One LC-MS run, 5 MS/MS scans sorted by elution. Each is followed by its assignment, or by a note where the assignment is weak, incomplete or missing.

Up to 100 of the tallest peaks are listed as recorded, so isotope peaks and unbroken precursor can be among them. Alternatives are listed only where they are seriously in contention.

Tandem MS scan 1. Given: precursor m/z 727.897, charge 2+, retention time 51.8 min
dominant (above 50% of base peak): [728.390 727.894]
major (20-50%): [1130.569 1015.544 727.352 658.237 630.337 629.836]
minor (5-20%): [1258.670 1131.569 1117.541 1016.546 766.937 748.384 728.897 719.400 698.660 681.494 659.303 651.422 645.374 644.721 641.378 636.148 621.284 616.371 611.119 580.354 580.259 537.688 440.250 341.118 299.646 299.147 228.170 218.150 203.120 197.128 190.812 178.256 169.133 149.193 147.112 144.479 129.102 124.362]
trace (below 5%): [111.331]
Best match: PVKDGPLSTNVEAK
Confidence: 90%
Competing matches: none
Elemental formula: C63H107N17O22
Intensity explained: 58%
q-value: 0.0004
Precursor neutral mass: 1453.779 Da
Identified fragments:
- 129.102: y_1-18
- 147.112: y_1
- 169.133: a_2
- 197.128: b_2
- 218.150: y_2
- 440.250: b_4
- 629.836: y_12^2
- 630.337: y_12^2+i
- 727.894: prec^2
- 728.390: prec^2+i
- 728.897: prec^2+2i
- 748.384: y_7
- 1015.544: y_10
- 1016.546: y_10+i
- 1130.569: y_11
- 1131.569: y_11+i
- 1258.670: y_12

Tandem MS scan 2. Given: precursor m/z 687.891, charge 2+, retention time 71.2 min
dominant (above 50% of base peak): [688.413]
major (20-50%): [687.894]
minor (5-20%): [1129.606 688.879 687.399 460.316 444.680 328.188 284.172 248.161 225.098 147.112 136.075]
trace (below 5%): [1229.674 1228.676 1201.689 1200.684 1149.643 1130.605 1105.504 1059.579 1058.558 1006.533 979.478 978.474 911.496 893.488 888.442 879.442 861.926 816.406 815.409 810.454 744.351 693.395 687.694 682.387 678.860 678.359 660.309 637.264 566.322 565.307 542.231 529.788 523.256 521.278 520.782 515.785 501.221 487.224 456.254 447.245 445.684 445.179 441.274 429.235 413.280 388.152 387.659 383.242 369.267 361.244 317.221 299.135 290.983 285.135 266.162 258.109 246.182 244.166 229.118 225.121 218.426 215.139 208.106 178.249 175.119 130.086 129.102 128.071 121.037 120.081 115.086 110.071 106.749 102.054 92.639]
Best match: LVRPTDGATFAVK
Confidence: 99%
Competing matches: none
Elemental formula: C62H103N17O18
Intensity explained: 32%
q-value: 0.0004
Precursor neutral mass: 1373.767 Da
Identified fragments:
- 120.081: imm F
- 129.102: y_1-18
- 130.086: y_1-17
- 147.112: y_1
- 246.182: y_2
- 317.221: y_3
- 369.267: b_3
- 447.245: b_9-18^2
- 456.254: b_9^2
- 520.782: b_10-18^2
- 529.788: b_10^2
- 565.307: b_11^2
- 682.387: b_6
- 687.894: prec^2
- 693.395: y_7
- 810.454: b_8
- 893.488: b_9-18
- 911.496: b_9
- 1006.533: y_10
- 1058.558: b_10
- 1129.606: b_11
- 1130.605: b_11+i
- 1200.684: a_12
- 1201.689: a_12+i
- 1228.676: b_12
- 1229.674: b_12+i

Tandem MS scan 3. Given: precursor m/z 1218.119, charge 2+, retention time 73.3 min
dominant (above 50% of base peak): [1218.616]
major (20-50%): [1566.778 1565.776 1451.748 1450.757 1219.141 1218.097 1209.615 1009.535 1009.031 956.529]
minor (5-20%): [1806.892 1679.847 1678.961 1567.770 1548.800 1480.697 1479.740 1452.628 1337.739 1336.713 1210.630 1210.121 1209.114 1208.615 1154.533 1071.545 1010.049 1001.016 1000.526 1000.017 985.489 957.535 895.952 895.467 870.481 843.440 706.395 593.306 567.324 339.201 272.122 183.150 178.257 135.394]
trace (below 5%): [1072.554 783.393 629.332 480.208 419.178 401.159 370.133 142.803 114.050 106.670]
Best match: STTEPIQLN[Deamidated]NKHDLHLRPGTY
Confidence: 95%
Competing matches: none
Elemental formula: C106H167N31O35
Intensity explained: 56%
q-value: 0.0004
Precursor neutral mass: 2434.223 Da
Identified fragments:
- 272.122: b_3-18
- 339.201: internal PIQ
- 401.159: b_4-18
- 419.178: b_4
- 593.306: y_5
- 706.395: y_6
- 783.393: y_13^2
- 843.440: y_7
- 895.467: y_15-17^2
- 956.529: y_8
- 957.535: y_8+i
- 985.489: b_9
- 1000.017: b_17^2
- 1000.526: b_17^2+i
- 1009.031: y_17^2
- 1009.535: y_17^2+i
- 1071.545: y_9
- 1072.554: y_9+i
- 1208.615: y_10
- 1209.615: prec-17^2
- 1210.121: prec-17^2+i
- 1210.630: prec-17^2+2i
- 1336.713: y_11
- 1450.757: y_12
- 1451.748: y_12+i
- 1565.776: y_13
- 1566.778: y_13+i
- 1567.770: y_13+2i
- 1806.892: y_15

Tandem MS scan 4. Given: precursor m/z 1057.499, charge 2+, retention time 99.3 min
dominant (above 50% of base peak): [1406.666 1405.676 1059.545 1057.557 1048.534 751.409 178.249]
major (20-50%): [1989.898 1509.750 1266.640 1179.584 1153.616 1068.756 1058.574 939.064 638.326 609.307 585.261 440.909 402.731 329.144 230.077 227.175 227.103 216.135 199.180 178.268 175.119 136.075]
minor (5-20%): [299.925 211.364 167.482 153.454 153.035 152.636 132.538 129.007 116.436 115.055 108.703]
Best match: NDVEFNEN[Deamidated]GMLVLGSGVYR
Confidence: 75%
Competing matches: something else (confidence 25%)
Precursor neutral mass: 2112.983 Da
Identified fragments:
- 136.075: imm Y
- 175.119: y_1
- 230.077: b_2
- 329.144: b_3
- 638.326: y_6
- 751.409: y_7
- 1266.640: y_12
- 1509.750: y_14

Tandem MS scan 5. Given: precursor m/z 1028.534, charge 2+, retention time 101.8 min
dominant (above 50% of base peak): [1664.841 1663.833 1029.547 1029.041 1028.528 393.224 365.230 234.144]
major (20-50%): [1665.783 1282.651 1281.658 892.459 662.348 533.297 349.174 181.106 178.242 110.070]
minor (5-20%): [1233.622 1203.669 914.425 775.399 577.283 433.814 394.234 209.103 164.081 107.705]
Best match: AIAHPSFVSIEEIEAIDSK
Confidence: 90%
Competing matches: none
Elemental formula: C92H146N22O31
Intensity explained: 57%
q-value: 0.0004
Precursor neutral mass: 2055.053 Da
Identified fragments:
- 110.070: imm H
- 209.103: internal AH
- 234.144: y_2
- 349.174: y_3
- 365.230: a_4
- 393.224: b_4
- 533.297: y_5
- 662.348: y_6
- 775.399: y_14-17^2
- 892.459: b_9-18
- 1233.622: y_11
- 1281.658: b_12
- 1282.651: b_12+i
- 1663.833: y_15
- 1664.841: y_15+i

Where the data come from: Yeast (Saccharomyces cerevisiae) strains expressing HA-tagged Tom40 or a Tom40-18 variant were compared with a pdr5-deletion strain carrying the empty p426-ADH vector, four replicates each. The design likely probes proteins associated with the mitochondrial outer membrane translocase Tom40. Sample conditions: organism: Saccharomyces cerevisiae. Digestion was done with trypsin. The data were collected using HCD fragmentation.